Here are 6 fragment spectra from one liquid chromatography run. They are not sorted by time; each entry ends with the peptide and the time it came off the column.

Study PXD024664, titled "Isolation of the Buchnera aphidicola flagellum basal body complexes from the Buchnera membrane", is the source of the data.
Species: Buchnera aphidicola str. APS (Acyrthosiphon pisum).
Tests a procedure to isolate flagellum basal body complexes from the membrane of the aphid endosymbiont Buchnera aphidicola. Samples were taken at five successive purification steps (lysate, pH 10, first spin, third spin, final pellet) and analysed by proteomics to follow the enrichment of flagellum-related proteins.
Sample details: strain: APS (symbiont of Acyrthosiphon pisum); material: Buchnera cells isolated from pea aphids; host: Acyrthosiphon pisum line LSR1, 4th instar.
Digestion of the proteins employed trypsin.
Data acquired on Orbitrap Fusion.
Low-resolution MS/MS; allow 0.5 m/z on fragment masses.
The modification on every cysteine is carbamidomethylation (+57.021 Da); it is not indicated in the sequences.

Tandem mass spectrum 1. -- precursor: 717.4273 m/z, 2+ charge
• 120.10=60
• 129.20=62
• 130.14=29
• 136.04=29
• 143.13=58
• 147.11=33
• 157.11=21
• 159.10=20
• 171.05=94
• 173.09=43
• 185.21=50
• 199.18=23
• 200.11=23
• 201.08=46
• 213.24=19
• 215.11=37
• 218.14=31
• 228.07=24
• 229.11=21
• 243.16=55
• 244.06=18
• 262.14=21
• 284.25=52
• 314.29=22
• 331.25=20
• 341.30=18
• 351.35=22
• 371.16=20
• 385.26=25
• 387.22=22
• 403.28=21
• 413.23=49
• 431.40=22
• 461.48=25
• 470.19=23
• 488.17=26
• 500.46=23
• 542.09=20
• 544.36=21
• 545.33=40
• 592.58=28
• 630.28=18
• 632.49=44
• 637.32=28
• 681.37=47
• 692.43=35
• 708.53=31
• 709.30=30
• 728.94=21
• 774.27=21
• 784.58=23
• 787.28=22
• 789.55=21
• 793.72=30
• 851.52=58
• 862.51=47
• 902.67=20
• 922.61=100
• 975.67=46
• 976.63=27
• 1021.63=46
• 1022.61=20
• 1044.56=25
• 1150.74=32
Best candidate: AVLEVAGIHNVLAK (confident, 99%)
Ion assignments:
• 120.10=60 (n/a)
• 129.20=62 (y(1)-H2O)
• 130.14=29 (n/a)
• 136.04=29 (n/a)
• 143.13=58 (a(2))
• 147.11=33 (y(1))
• 157.11=21 (n/a)
• 159.10=20 (n/a)
• 171.05=94 (b(2))
• 173.09=43 (n/a)
• 185.21=50 (n/a)
• 199.18=23 (n/a)
• 200.11=23 (y(2)-H2O)
• 201.08=46 (n/a)
• 213.24=19 (n/a)
• 215.11=37 (n/a)
• 218.14=31 (y(2))
• 228.07=24 (n/a)
• 229.11=21 (n/a)
• 243.16=55 (n/a)
• 244.06=18 (n/a)
• 262.14=21 (n/a)
• 284.25=52 (b(3))
• 314.29=22 (y(3)-NH3)
• 331.25=20 (y(3))
• 341.30=18 (n/a)
• 351.35=22 (n/a)
• 371.16=20 (n/a)
• 385.26=25 (a(4))
• 387.22=22 (n/a)
• 403.28=21 (n/a)
• 413.23=49 (b(4))
• 431.40=22 (n/a)
• 461.48=25 (n/a)
• 470.19=23 (n/a)
• 488.17=26 (n/a)
• 500.46=23 (n/a)
• 542.09=20 (n/a)
• 544.36=21 (y(5))
• 545.33=40 (n/a)
• 592.58=28 (n/a)
• 630.28=18 (n/a)
• 632.49=44 (y(12)^2)
• 637.32=28 (n/a)
• 681.37=47 (y(6))
• 692.43=35 (n/a)
• 708.53=31 (prec-H2O^2)
• 709.30=30 (n/a)
• 728.94=21 (n/a)
• 774.27=21 (n/a)
• 784.58=23 (n/a)
• 787.28=22 (n/a)
• 789.55=21 (n/a)
• 793.72=30 (n/a)
• 851.52=58 (y(8))
• 862.51=47 (n/a)
• 902.67=20 (n/a)
• 922.61=100 (y(9))
• 975.67=46 (n/a)
• 976.63=27 (n/a)
• 1021.63=46 (y(10))
• 1022.61=20 (y(10) iso1)
• 1044.56=25 (n/a)
• 1150.74=32 (y(11))
RT (min): 31.9

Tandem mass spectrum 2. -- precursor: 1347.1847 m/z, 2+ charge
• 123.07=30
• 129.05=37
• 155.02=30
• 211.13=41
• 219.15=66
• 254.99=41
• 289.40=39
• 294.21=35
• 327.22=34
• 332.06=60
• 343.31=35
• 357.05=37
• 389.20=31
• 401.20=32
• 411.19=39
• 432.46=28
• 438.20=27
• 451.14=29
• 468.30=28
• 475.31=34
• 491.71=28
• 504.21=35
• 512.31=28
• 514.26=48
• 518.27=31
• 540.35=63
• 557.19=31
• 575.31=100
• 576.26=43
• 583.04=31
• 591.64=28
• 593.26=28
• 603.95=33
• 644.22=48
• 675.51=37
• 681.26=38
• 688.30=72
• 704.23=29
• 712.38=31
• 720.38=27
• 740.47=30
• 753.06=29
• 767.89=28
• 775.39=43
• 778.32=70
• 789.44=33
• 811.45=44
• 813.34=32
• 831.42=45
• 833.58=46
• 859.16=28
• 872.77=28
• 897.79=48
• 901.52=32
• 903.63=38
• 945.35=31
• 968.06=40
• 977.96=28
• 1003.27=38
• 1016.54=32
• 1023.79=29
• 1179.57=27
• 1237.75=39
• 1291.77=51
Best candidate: AM(ox)LQDISILTGGSVISEELAMELEK (confident, 99%)
Ion assignments:
• 123.07=30 (n/a)
• 129.05=37 (n/a)
• 155.02=30 (n/a)
• 211.13=41 (n/a)
• 219.15=66 (b(2))
• 254.99=41 (n/a)
• 289.40=39 (n/a)
• 294.21=35 (n/a)
• 327.22=34 (n/a)
• 332.06=60 (b(3))
• 343.31=35 (n/a)
• 357.05=37 (n/a)
• 389.20=31 (y(3))
• 401.20=32 (n/a)
• 411.19=39 (n/a)
• 432.46=28 (a(4))
• 438.20=27 (n/a)
• 451.14=29 (n/a)
• 468.30=28 (n/a)
• 475.31=34 (n/a)
• 491.71=28 (n/a)
• 504.21=35 (n/a)
• 512.31=28 (n/a)
• 514.26=48 (n/a)
• 518.27=31 (y(4))
• 540.35=63 (n/a)
• 557.19=31 (n/a)
• 575.31=100 (b(5))
• 576.26=43 (b(5) iso1)
• 583.04=31 (n/a)
• 591.64=28 (n/a)
• 593.26=28 (n/a)
• 603.95=33 (n/a)
• 644.22=48 (n/a)
• 675.51=37 (n/a)
• 681.26=38 (n/a)
• 688.30=72 (b(6))
• 704.23=29 (n/a)
• 712.38=31 (n/a)
• 720.38=27 (y(6))
• 740.47=30 (n/a)
• 753.06=29 (n/a)
• 767.89=28 (y(14)^2)
• 775.39=43 (b(7))
• 778.32=70 (n/a)
• 789.44=33 (n/a)
• 811.45=44 (n/a)
• 813.34=32 (n/a)
• 831.42=45 (n/a)
• 833.58=46 (y(7))
• 859.16=28 (n/a)
• 872.77=28 (n/a)
• 897.79=48 (n/a)
• 901.52=32 (n/a)
• 903.63=38 (y(17)^2)
• 945.35=31 (n/a)
• 968.06=40 (n/a)
• 977.96=28 (n/a)
• 1003.27=38 (n/a)
• 1016.54=32 (n/a)
• 1023.79=29 (n/a)
• 1179.57=27 (n/a)
• 1237.75=39 (n/a)
• 1291.77=51 (y(11))
RT (min): 60.0

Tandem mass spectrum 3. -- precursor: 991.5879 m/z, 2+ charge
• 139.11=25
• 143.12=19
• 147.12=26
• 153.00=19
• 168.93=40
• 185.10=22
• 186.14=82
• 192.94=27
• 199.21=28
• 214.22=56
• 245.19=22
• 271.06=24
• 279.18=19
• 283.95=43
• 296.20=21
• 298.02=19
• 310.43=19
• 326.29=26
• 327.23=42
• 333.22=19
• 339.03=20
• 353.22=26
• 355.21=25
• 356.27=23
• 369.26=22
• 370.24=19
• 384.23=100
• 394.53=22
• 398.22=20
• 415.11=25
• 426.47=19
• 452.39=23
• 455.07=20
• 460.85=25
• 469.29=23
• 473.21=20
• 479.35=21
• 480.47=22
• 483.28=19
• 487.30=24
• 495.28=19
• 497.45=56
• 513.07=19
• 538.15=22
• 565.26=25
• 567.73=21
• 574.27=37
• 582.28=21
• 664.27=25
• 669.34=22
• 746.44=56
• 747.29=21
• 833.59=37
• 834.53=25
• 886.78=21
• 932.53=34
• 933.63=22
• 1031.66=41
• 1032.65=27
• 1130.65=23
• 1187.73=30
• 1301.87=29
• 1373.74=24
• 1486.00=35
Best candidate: NVIGIIANGVVVSPFELIK (confident, 99%)
Ion assignments:
• 139.11=25 (n/a)
• 143.12=19 (n/a)
• 147.12=26 (y(1))
• 153.00=19 (n/a)
• 168.93=40 (n/a)
• 185.10=22 (n/a)
• 186.14=82 (a(2))
• 192.94=27 (n/a)
• 199.21=28 (n/a)
• 214.22=56 (b(2))
• 245.19=22 (n/a)
• 271.06=24 (n/a)
• 279.18=19 (n/a)
• 283.95=43 (n/a)
• 296.20=21 (n/a)
• 298.02=19 (n/a)
• 310.43=19 (n/a)
• 326.29=26 (n/a)
• 327.23=42 (b(3))
• 333.22=19 (n/a)
• 339.03=20 (n/a)
• 353.22=26 (n/a)
• 355.21=25 (y(3)-H2O)
• 356.27=23 (n/a)
• 369.26=22 (n/a)
• 370.24=19 (n/a)
• 384.23=100 (b(4))
• 394.53=22 (n/a)
• 398.22=20 (n/a)
• 415.11=25 (n/a)
• 426.47=19 (n/a)
• 452.39=23 (n/a)
• 455.07=20 (n/a)
• 460.85=25 (n/a)
• 469.29=23 (a(5))
• 473.21=20 (n/a)
• 479.35=21 (b(5)-H2O)
• 480.47=22 (n/a)
• 483.28=19 (n/a)
• 487.30=24 (n/a)
• 495.28=19 (n/a)
• 497.45=56 (b(5))
• 513.07=19 (n/a)
• 538.15=22 (n/a)
• 565.26=25 (n/a)
• 567.73=21 (n/a)
• 574.27=37 (n/a)
• 582.28=21 (n/a)
• 664.27=25 (n/a)
• 669.34=22 (n/a)
• 746.44=56 (y(6))
• 747.29=21 (y(6) iso1)
• 833.59=37 (y(7))
• 834.53=25 (n/a)
• 886.78=21 (n/a)
• 932.53=34 (y(8))
• 933.63=22 (n/a)
• 1031.66=41 (y(9))
• 1032.65=27 (n/a)
• 1130.65=23 (y(10))
• 1187.73=30 (y(11))
• 1301.87=29 (y(12))
• 1373.74=24 (n/a)
• 1486.00=35 (y(14))
RT (min): 58.1

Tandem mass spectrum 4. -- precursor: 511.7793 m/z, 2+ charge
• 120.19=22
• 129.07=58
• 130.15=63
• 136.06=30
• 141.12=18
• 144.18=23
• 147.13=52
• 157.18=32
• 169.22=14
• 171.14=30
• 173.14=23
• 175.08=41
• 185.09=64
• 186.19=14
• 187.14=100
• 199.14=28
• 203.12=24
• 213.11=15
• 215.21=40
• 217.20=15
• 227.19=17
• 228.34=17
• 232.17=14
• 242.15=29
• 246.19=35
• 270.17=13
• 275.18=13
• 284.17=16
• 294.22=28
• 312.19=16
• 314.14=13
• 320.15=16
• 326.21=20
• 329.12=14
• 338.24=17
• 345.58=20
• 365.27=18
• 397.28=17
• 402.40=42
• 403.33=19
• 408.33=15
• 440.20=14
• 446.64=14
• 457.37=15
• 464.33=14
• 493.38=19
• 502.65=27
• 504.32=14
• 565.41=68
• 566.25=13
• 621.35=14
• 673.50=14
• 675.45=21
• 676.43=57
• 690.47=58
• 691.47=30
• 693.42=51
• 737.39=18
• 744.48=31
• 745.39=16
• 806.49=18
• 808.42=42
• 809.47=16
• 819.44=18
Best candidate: ESIQYGVVK (confident, 99%)
Ion assignments:
• 120.19=22 (n/a)
• 129.07=58 (y(1)-H2O)
• 130.15=63 (n/a)
• 136.06=30 (imm Y)
• 141.12=18 (n/a)
• 144.18=23 (n/a)
• 147.13=52 (y(1))
• 157.18=32 (n/a)
• 169.22=14 (n/a)
• 171.14=30 (n/a)
• 173.14=23 (n/a)
• 175.08=41 (n/a)
• 185.09=64 (n/a)
• 186.19=14 (n/a)
• 187.14=100 (n/a)
• 199.14=28 (b(2)-H2O)
• 203.12=24 (n/a)
• 213.11=15 (n/a)
• 215.21=40 (n/a)
• 217.20=15 (b(2))
• 227.19=17 (n/a)
• 228.34=17 (n/a)
• 232.17=14 (n/a)
• 242.15=29 (n/a)
• 246.19=35 (y(2))
• 270.17=13 (n/a)
• 275.18=13 (n/a)
• 284.17=16 (n/a)
• 294.22=28 (n/a)
• 312.19=16 (b(3)-H2O)
• 314.14=13 (n/a)
• 320.15=16 (n/a)
• 326.21=20 (n/a)
• 329.12=14 (n/a)
• 338.24=17 (n/a)
• 345.58=20 (n/a)
• 365.27=18 (n/a)
• 397.28=17 (n/a)
• 402.40=42 (y(4))
• 403.33=19 (n/a)
• 408.33=15 (n/a)
• 440.20=14 (b(4)-H2O)
• 446.64=14 (n/a)
• 457.37=15 (n/a)
• 464.33=14 (n/a)
• 493.38=19 (n/a)
• 502.65=27 (n/a)
• 504.32=14 (n/a)
• 565.41=68 (y(5))
• 566.25=13 (y(5) iso1)
• 621.35=14 (b(5))
• 673.50=14 (n/a)
• 675.45=21 (n/a)
• 676.43=57 (n/a)
• 690.47=58 (n/a)
• 691.47=30 (n/a)
• 693.42=51 (y(6))
• 737.39=18 (n/a)
• 744.48=31 (n/a)
• 745.39=16 (n/a)
• 806.49=18 (y(7))
• 808.42=42 (n/a)
• 809.47=16 (n/a)
• 819.44=18 (n/a)
RT (min): 21.5

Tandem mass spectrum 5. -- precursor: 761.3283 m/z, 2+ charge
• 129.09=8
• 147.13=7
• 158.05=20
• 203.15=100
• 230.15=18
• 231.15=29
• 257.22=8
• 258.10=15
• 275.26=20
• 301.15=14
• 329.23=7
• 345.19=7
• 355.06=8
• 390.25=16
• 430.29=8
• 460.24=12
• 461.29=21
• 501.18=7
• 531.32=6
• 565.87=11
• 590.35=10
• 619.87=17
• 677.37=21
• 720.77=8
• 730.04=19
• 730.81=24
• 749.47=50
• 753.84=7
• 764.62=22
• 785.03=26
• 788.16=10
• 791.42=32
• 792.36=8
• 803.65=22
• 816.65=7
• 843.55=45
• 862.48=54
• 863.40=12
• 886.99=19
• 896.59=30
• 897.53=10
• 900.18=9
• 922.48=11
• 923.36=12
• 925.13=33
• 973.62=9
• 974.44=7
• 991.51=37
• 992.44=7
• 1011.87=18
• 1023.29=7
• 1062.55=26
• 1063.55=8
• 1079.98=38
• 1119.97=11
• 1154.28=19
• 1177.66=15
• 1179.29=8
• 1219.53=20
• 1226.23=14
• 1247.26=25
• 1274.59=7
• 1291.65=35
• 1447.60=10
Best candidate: MVNDAEANSEADQK (confident, 99%)
Ion assignments:
• 129.09=8 (y(1)-H2O)
• 147.13=7 (y(1))
• 158.05=20 (n/a)
• 203.15=100 (a(2))
• 230.15=18 (n/a)
• 231.15=29 (b(2))
• 257.22=8 (y(2)-H2O)
• 258.10=15 (n/a)
• 275.26=20 (y(2))
• 301.15=14 (n/a)
• 329.23=7 (n/a)
• 345.19=7 (b(3))
• 355.06=8 (n/a)
• 390.25=16 (y(3))
• 430.29=8 (n/a)
• 460.24=12 (b(4))
• 461.29=21 (y(4))
• 501.18=7 (n/a)
• 531.32=6 (b(5))
• 565.87=11 (n/a)
• 590.35=10 (y(5))
• 619.87=17 (n/a)
• 677.37=21 (y(6))
• 720.77=8 (n/a)
• 730.04=19 (n/a)
• 730.81=24 (n/a)
• 749.47=50 (n/a)
• 753.84=7 (n/a)
• 764.62=22 (n/a)
• 785.03=26 (n/a)
• 788.16=10 (n/a)
• 791.42=32 (y(7))
• 792.36=8 (y(7) iso1)
• 803.65=22 (n/a)
• 816.65=7 (n/a)
• 843.55=45 (n/a)
• 862.48=54 (y(8))
• 863.40=12 (y(8) iso1)
• 886.99=19 (n/a)
• 896.59=30 (n/a)
• 897.53=10 (n/a)
• 900.18=9 (n/a)
• 922.48=11 (n/a)
• 923.36=12 (n/a)
• 925.13=33 (n/a)
• 973.62=9 (n/a)
• 974.44=7 (n/a)
• 991.51=37 (y(9))
• 992.44=7 (y(9) iso1)
• 1011.87=18 (n/a)
• 1023.29=7 (n/a)
• 1062.55=26 (y(10))
• 1063.55=8 (y(10) iso1)
• 1079.98=38 (n/a)
• 1119.97=11 (n/a)
• 1154.28=19 (n/a)
• 1177.66=15 (y(11))
• 1179.29=8 (n/a)
• 1219.53=20 (a(12))
• 1226.23=14 (n/a)
• 1247.26=25 (n/a)
• 1274.59=7 (y(12)-NH3)
• 1291.65=35 (y(12))
• 1447.60=10 (n/a)
RT (min): 13.5

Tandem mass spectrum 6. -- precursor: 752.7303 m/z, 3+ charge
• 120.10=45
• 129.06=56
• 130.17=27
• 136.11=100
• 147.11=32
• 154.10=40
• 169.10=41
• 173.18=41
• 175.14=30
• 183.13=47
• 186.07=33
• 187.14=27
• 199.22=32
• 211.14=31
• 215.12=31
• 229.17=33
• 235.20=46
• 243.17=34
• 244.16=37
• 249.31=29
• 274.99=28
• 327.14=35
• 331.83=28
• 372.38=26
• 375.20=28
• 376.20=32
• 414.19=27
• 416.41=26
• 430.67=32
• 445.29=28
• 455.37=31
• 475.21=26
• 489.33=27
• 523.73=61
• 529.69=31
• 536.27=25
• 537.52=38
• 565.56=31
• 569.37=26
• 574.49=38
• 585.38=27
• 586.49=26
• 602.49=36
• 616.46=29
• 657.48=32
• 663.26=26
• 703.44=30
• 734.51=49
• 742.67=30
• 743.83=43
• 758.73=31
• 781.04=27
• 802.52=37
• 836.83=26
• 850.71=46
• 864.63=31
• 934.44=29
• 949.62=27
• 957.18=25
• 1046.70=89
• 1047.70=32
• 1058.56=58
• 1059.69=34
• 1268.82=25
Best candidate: TPIYLDYAATTPVEFEVAKK (confident, 99%)
Ion assignments:
• 120.10=45 (imm F)
• 129.06=56 (n/a)
• 130.17=27 (n/a)
• 136.11=100 (imm Y)
• 147.11=32 (y(1))
• 154.10=40 (n/a)
• 169.10=41 (n/a)
• 173.18=41 (n/a)
• 175.14=30 (n/a)
• 183.13=47 (n/a)
• 186.07=33 (n/a)
• 187.14=27 (n/a)
• 199.22=32 (b(2))
• 211.14=31 (n/a)
• 215.12=31 (n/a)
• 229.17=33 (n/a)
• 235.20=46 (n/a)
• 243.17=34 (n/a)
• 244.16=37 (n/a)
• 249.31=29 (n/a)
• 274.99=28 (n/a)
• 327.14=35 (n/a)
• 331.83=28 (n/a)
• 372.38=26 (n/a)
• 375.20=28 (n/a)
• 376.20=32 (n/a)
• 414.19=27 (n/a)
• 416.41=26 (n/a)
• 430.67=32 (n/a)
• 445.29=28 (y(4))
• 455.37=31 (n/a)
• 475.21=26 (b(4))
• 489.33=27 (n/a)
• 523.73=61 (n/a)
• 529.69=31 (n/a)
• 536.27=25 (n/a)
• 537.52=38 (n/a)
• 565.56=31 (n/a)
• 569.37=26 (n/a)
• 574.49=38 (y(5))
• 585.38=27 (n/a)
• 586.49=26 (n/a)
• 602.49=36 (n/a)
• 616.46=29 (n/a)
• 657.48=32 (n/a)
• 663.26=26 (n/a)
• 703.44=30 (b(6))
• 734.51=49 (n/a)
• 742.67=30 (n/a)
• 743.83=43 (n/a)
• 758.73=31 (n/a)
• 781.04=27 (n/a)
• 802.52=37 (n/a)
• 836.83=26 (n/a)
• 850.71=46 (y(7))
• 864.63=31 (n/a)
• 934.44=29 (n/a)
• 949.62=27 (y(8))
• 957.18=25 (n/a)
• 1046.70=89 (y(9))
• 1047.70=32 (y(9) iso1)
• 1058.56=58 (n/a)
• 1059.69=34 (n/a)
• 1268.82=25 (n/a)
RT (min): 41.1